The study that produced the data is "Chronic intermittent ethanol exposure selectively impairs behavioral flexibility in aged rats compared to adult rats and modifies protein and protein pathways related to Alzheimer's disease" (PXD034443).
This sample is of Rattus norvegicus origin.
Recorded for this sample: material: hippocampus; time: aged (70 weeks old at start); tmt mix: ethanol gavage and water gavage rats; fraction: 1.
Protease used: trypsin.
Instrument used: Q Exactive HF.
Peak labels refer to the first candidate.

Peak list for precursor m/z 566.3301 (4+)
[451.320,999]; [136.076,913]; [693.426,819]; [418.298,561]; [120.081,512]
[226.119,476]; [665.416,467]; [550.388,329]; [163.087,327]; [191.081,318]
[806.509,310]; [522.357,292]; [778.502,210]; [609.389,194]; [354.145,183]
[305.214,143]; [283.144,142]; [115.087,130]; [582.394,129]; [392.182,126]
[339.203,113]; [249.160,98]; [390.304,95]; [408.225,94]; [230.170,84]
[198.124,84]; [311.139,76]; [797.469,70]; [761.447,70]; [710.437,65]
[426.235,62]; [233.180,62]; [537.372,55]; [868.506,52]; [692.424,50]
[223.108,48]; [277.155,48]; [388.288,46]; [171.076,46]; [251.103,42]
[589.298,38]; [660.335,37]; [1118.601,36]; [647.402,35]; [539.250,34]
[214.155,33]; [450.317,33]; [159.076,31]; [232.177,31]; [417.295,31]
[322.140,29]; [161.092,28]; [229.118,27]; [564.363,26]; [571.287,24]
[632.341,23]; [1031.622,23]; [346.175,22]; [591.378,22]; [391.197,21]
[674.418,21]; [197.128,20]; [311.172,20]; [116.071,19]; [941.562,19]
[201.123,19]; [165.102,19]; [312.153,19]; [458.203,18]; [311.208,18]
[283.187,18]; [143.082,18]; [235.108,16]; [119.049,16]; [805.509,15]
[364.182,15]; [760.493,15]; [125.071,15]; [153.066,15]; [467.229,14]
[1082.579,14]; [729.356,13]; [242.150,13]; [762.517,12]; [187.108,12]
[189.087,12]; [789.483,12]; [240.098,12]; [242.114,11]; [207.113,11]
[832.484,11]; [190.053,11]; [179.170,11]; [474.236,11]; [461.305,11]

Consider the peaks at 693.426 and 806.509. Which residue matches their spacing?
Delta = 113.083; match: leucine or isoleucine (L/I) (residue mass 113.084).

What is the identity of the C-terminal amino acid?
It is lysine (K).

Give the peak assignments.
120.08  imm F
136.08  imm Y
159.08  internal-AS
161.09  internal-ST-CO
171.08  internal-ST-H2O
189.09  internal-ST
198.12  internal-PQ-CO
201.12  internal-IS
207.11  internal-YA-CO
214.16  internal-QI-CO
223.11  internal-SY-CO
226.12  internal-PQ
235.11  internal-YA
242.15  internal-QI
251.10  internal-SY
305.21  intact tag
322.14  internal-SYA
339.20  internal-QIP
390.30  a1
418.30  b1
426.24  internal-PQIS
451.32  y1
522.36  y2
537.37  a2
589.30  internal-PQISY
591.38  y3-H2O
609.39  y3
660.34  internal-PQISYA
692.42  y4-H2O
693.43  b3
710.44  y4
789.48  b4-NH3
797.47  y5
806.51  b4
868.51  y6
1031.62  b6
1118.60  y8

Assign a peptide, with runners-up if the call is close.
[+304.2071]-LFQIPQISYASTSAK[+304.2071]
How sure: 99%
Could also be: none in contention

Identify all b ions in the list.
b1, b3, b4 and b6.

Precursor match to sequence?
The calculated m/z comes out at 566.3302, for an error of -0.2 ppm.